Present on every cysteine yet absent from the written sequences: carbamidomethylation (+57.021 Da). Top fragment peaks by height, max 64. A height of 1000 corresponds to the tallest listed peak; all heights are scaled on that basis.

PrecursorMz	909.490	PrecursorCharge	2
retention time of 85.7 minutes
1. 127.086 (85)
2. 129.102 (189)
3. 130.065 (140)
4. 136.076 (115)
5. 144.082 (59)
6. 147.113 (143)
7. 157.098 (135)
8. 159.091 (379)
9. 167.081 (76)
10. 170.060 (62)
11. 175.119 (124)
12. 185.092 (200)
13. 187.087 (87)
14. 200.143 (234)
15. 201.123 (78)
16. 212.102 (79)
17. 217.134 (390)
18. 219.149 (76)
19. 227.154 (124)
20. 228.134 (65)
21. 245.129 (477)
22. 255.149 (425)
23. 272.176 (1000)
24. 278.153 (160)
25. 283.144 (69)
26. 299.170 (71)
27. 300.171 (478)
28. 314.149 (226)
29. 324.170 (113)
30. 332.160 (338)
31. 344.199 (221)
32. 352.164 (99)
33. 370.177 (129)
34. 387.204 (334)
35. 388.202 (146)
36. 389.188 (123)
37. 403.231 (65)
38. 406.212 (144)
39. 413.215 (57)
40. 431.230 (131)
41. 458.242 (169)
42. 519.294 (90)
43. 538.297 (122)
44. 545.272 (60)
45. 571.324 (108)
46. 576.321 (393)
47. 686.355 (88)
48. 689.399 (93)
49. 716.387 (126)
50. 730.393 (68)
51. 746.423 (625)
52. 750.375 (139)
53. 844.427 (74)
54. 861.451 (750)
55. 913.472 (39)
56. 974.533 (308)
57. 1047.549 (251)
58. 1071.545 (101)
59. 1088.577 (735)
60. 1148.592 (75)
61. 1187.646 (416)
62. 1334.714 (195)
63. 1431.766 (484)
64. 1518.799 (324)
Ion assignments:
147.113 → y1+
278.153 → y2+
406.212 → y3+
519.294 → y4+
576.321 → y5+
689.399 → y6+
746.423 → y7+
861.451 → y8+
431.230 → y8++
974.533 → y9+
1088.577 → y10+
1187.646 → y11+
1334.714 → y12+
1431.766 → y13+
716.387 → y13++
1518.799 → y14+
300.171 → b2+
387.204 → b3+
730.393 → b6+
844.427 → b7+
129.102 → y1-H2O+
388.202 → y3-H2O+
389.188 → y3-NH3+
1071.545 → y10-NH3+
272.176 → a2+
157.098 → SP-CO internal
167.081 → SP-H2O internal
185.092 → SP internal
201.123 → LS internal
217.134 → PF-CO internal
228.134 → NI internal
245.129 → PF internal
299.170 → GLQ internal
314.149 → SPF-H2O internal
332.160 → SPF internal
344.199 → PFV internal
458.242 → PFVN internal
571.324 → PFVNI internal
686.355 → PFVNID internal
159.091 → Imm-W
Possible identities:
- WLSPFVNIDGLGLQMK (90%)
PTMs: none | Formula: C85H132N20O22S | Intensity explained: 79% | Observed mass: 1816.965 Da

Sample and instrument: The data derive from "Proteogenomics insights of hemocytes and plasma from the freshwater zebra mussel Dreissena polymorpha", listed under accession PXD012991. In terms of species, the sample is from Dreissena polymorpha. Proteolysis was carried out with trypsin. Note that the instrument was Q Exactive.